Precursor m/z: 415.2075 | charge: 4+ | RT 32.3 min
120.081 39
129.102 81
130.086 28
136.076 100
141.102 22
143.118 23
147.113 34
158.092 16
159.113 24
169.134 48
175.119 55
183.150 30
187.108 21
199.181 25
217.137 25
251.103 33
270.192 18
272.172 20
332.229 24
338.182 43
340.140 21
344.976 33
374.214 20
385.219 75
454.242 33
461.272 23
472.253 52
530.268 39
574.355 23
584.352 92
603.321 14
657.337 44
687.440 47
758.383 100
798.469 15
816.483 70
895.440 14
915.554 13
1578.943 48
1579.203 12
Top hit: RLDSAGYHTGYVYR, 0.99
Mods: none | Calculated monoisotopic mass: 1656.8009 Da | Share of listed intensity explained: 37% | Backbone bonds with an ion: 8 of 13 | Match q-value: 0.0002 | Taxon: Schistosoma mansoni
Ion assignments:
ion	m/z
Y immonium	136.076
y1-NH3	158.092
y1	175.119
b2	270.192
y2	338.182
b3	385.219
b4-H2O	454.242
b4	472.253
y5	657.337
y6	758.383
y7	895.440
Apparently also in the isolation window: VSGSVELLEGKK/3 at m/z 415.91, with y1 147.113, b2 187.108, y3 332.229, y4 461.272, y5 574.355, y6 687.440, y7 816.483, y8 915.554

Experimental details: Derived from Schistosoma mansoni. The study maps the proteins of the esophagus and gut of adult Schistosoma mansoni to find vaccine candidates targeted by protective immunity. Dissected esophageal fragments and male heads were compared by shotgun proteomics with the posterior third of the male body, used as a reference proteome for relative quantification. Recorded for this sample: material: esophageal fragment; time: adult, 45 days after mouse infection. Digest: trypsin.